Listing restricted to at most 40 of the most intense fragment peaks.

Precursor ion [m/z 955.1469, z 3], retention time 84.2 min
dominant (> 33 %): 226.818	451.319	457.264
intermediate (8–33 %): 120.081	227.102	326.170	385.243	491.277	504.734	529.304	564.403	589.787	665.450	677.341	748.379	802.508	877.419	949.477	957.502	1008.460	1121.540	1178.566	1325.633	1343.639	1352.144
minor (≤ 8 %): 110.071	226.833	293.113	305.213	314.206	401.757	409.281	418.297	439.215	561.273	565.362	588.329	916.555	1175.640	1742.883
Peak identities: y1 = 451.319 | y2 = 564.403 | y3 = 665.450 | y4 = 802.508 | y4(2+) = 401.757 | y5 = 916.555 | y7 = 1175.640 | y7(2+) = 588.329 | y12 = 1742.883 | b2 = 491.277 | b4 = 677.341 | b5 = 748.379 | b6 = 877.419 | b7 = 1008.460 | b8 = 1121.540 | b9 = 1178.566 | b10 = 1325.633 | parent-NH3(3+) = 949.477 | int(YE) = 293.113 | Imm-H = 110.071 | Imm-F = 120.081 | whole tag = 305.213
Match: (tmtpro)-GEGEAEMLGFYEAMQNHTIK(tmtpro)
How sure: firm, 99%
Modifications: a TMTpro tag on the N-terminus and a TMTpro tag on K20; Chemical formula: C113[13C]14H197N27[15N]4O39S2; Precursor mass error: +0.4 ppm; Share of listed intensity explained: 49%

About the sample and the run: The sample was digested using trypsin. The instrument in this experiment was Orbitrap Fusion Lumos.